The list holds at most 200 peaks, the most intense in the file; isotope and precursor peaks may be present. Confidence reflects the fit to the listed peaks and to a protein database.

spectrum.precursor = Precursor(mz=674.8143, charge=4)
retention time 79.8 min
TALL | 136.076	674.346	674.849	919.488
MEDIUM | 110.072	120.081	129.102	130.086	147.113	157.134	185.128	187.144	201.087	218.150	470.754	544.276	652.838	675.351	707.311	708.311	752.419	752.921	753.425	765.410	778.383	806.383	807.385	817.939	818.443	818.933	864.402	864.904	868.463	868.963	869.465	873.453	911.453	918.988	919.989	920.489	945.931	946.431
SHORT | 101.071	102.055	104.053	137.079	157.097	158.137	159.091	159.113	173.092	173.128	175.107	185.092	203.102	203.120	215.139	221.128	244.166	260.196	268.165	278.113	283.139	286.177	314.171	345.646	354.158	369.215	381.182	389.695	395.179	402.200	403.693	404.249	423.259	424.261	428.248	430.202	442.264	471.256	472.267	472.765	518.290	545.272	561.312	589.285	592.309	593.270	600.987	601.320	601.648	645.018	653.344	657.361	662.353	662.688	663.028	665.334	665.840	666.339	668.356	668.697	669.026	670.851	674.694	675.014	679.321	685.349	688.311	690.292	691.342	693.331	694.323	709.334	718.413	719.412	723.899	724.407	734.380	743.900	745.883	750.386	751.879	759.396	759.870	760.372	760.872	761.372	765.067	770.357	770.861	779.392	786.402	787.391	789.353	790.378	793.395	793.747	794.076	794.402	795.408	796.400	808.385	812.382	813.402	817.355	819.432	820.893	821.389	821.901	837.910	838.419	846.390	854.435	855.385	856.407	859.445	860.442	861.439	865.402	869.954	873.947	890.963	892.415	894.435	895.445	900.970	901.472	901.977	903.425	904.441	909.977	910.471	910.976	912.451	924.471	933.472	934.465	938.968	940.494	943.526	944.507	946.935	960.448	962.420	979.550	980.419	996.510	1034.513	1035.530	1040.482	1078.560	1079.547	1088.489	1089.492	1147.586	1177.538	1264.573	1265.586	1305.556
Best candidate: SRGEYNVYSTFQSHEPEFDYLK (confidence 99%)
Modifications: none
Elemental formula: C122H170N30O40
Mass error: +3.3 ppm
Matched intensity: 29%
Backbone bonds with an ion: 15 of 21
Neutral mass: 2695.228 Da
Specificity: one end was not made by the enzyme
Marked peaks: 147.11 y_1 +K, 260.20 y_2 +L, 423.26 y_3 +Y, 685.35 y_5 +FD, 911.45 y_7 +PE, 1040.48 y_8 +E, 1177.54 y_9 +H, 589.29 y_9^2+, 1264.57 y_10 +S, 770.36 y_12^2+ +FQ, 820.89 y_13^2+ +T, 864.40 y_14^2+ +S, 945.93 y_15^2+ +Y, 430.20 b_4, 593.27 b_5 +Y, 707.31 b_6 +N, 354.16 b_6^2+, 806.38 b_7 +V, 403.69 b_7^2+, 129.10 y_1-H2O, 130.09 y_1-NH3, 796.40 y_6-H2O, 894.44 y_7-NH3, 688.31 y_11-NH3^2+, 812.38 y_13-NH3^2+, 855.39 y_14-H2O^2+, 690.29 b_6-NH3, 345.65 b_6-NH3^2+, 789.35 b_7-NH3, 395.18 b_7-NH3^2+, 679.32 a_6, 778.38 a_7, 101.07 imm Q, 102.06 imm E, 110.07 imm H, 120.08 imm F, 136.08 imm Y, 137.08 imm Y 13C, 424.26 y_3 13C, 708.31 b_6 13C, 770.86 y_12^2+ 13C, 779.39 a_7 13C, 807.39 b_7 13C, 808.39 b_7 13C2, 821.39 y_13^2+ 13C, 864.90 y_14^2+ 13C, 865.40 y_14^2+ 13C2, 895.45 y_7-NH3 13C, 912.45 y_7 13C, 946.43 y_15^2+ 13C, 946.94 y_15^2+ 13C2, 1265.59 y_10 13C

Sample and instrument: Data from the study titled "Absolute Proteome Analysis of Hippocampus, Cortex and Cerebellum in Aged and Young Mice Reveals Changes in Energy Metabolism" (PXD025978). The material is from Mus musculus. Sample conditions: strain: C57BL/10J; extract: SDS lysate, MED FASP LysC and trypsin digest. Proteolysis was carried out with trypsin. Instrument: Q Exactive HF; fragmentation: HCD.